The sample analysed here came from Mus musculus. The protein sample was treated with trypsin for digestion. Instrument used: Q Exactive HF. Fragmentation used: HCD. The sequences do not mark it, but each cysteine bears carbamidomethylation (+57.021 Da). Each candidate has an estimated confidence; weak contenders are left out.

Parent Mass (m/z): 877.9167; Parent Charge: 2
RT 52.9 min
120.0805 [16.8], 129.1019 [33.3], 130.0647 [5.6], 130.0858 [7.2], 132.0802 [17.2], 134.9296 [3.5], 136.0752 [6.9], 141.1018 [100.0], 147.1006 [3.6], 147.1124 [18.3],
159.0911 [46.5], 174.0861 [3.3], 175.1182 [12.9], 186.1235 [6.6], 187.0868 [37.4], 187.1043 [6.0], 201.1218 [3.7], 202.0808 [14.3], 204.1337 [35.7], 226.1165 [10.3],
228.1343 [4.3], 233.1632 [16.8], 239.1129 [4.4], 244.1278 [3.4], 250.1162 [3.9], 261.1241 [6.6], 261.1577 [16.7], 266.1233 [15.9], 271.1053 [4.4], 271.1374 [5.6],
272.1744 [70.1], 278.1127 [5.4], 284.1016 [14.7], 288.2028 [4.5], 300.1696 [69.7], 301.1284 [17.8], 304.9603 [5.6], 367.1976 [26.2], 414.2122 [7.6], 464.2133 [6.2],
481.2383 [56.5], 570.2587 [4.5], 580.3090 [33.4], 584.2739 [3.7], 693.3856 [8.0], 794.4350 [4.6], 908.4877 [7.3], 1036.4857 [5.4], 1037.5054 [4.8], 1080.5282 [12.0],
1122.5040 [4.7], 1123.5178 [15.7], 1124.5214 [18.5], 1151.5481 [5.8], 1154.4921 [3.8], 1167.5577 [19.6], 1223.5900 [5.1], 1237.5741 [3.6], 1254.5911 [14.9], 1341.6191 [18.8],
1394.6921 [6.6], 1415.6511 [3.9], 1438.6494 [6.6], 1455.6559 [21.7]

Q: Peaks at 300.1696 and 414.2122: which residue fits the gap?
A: Subtraction gives 114.0426, which matches the residue mass of asparagine (N) (114.0429).

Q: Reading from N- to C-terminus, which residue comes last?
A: K, lysine.

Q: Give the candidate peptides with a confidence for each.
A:
#1 LWNSSSGDNTLVNYGK [confident, 99%]

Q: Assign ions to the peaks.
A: 129.10: y1-18, 130.09: y1-17, 136.08: imm(Y), 147.11: y1, 159.09: imm(W), 174.09: int NS-28, 186.12: y2-18, 187.10: y2-17, 202.08: int NS, 204.13: y2, 250.12: int NY-28, 272.17: a2, 278.11: int NY, 300.17: b2, 301.13: int WN, 367.20: y3, 414.21: b3, 464.21: y4-17, 481.24: y4, 570.26: b5-18, 580.31: y5, 693.39: y6, 794.44: y7, 908.49: y8, 1080.53: y10, 1167.56: y11, 1237.57: y12-17, 1254.59: y12, 1341.62: y13, 1438.65: y14-17, 1455.66: y14

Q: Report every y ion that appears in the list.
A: y1, y2, y3, y4, y5, y6, y7, y8, y10, y11, y12, y13 and y14.